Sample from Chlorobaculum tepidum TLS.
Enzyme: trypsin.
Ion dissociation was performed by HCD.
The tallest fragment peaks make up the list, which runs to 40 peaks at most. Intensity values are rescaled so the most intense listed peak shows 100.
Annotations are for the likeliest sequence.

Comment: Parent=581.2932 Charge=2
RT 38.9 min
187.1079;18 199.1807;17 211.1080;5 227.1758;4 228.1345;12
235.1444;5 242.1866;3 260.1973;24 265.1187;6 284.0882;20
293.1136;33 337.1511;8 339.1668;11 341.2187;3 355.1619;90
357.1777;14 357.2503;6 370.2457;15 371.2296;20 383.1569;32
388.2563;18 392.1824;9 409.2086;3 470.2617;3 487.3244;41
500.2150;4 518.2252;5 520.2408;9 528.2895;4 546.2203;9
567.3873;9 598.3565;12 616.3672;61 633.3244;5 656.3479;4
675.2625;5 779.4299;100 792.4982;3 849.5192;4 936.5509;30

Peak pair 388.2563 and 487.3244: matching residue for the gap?
A difference of 99.0681 is observed; it matches valine (V), residue mass 99.0684.

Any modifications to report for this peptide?
Yes, it carries cyclisation to pyroglutamate on the N-terminus.

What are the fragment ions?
[(260.20, "y2 +LK"), (388.26, "y3 +Q"), (487.32, "y4 +V"), (616.37, "y5 +E"), (779.43, "y6 +Y"), (284.09, "b3 +(pyro)-QGD"), (383.16, "b4 +V"), (546.22, "b5 +Y"), (675.26, "b6 +E"), (242.19, "y2-H2O"), (370.25, "y3-H2O"), (371.23, "y3-NH3"), (598.36, "y5-H2O"), (355.16, "a4"), (518.23, "a5"), (228.13, "internal VQ"), (265.12, "internal YE-CO"), (293.11, "internal YE"), (339.17, "internal EVQ-H2O"), (341.22, "internal VQL"), (357.18, "internal EVQ"), (392.18, "internal VYE"), (470.26, "internal EVQL"), (520.24, "internal YEVQ")]

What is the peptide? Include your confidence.
1) (pyro)-QGDVYEVQLK (prob. 0.99)
Apparently also in the isolation window: IISGPQPLPLK (2+), giving b2 227.18, y3 357.25, y5 567.39, y7 792.50, y8 849.52, y9 936.55